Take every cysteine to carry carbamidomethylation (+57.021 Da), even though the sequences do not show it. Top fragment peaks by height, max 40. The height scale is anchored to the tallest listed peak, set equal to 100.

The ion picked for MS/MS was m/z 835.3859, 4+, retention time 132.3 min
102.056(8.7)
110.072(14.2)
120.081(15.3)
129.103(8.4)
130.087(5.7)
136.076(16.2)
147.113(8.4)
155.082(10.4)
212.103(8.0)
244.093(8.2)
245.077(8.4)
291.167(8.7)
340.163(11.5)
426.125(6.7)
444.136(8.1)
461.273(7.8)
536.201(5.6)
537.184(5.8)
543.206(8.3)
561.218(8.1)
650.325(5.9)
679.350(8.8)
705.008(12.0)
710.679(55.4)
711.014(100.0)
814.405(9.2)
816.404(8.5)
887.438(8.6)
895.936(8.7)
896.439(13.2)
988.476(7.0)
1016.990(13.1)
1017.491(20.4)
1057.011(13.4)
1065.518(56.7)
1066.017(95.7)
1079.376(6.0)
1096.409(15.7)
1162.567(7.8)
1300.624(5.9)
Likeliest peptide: SGN[Deamidated]SDVYENEIPGGQYTNLHFQAHSMGLGSK [99%]
PTMs: deamidation on N3 | Explained intensity: 94% | Bonds covered: 15 of 30 | Protein: Pyruvate carboxylase, mitochondrial (PC, P11498) | Position in protein: 856-886 | Species: Homo sapiens | Neutral mass: 3337.514 Da | Residues whose order the peaks leave open: S1-V6, Y7-E10, G14-Q15, T17-L19, F21-Q22, S25-M26, G27-L28, G29-S30
Assigned peaks:
imm E	102.056
imm H	110.072
imm F	120.081
y1-H2O	129.103
y1-NH3	130.087
imm Y	136.076
y1	147.113
PG internal	155.082
PGG internal	212.103
EN internal	244.093
y3	291.167
PGGQ internal	340.163
b5-H2O	444.136
y5	461.273
YENE internal	536.201
b6-H2O	543.206
b6	561.218
y12^2	650.325
y7	679.350
y20^3	710.679
y20^3 iso1	711.014
y15^2	814.405
y8	816.404
y9	887.438
y16^2	895.936
y16^2 iso1	896.439
y18^2	988.476
y19^2	1016.990
y19^2 iso1	1017.491
y20-NH3^2	1057.011
y20^2	1065.518
y20^2 iso1	1066.017
b10-NH3	1079.376
b10	1096.409
y11	1162.567

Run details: The sample was sourced from Homo sapiens. Sample details: method: Q Exactive, LC-MS/MS. Protease: trypsin. Fragmentation mode: HCD.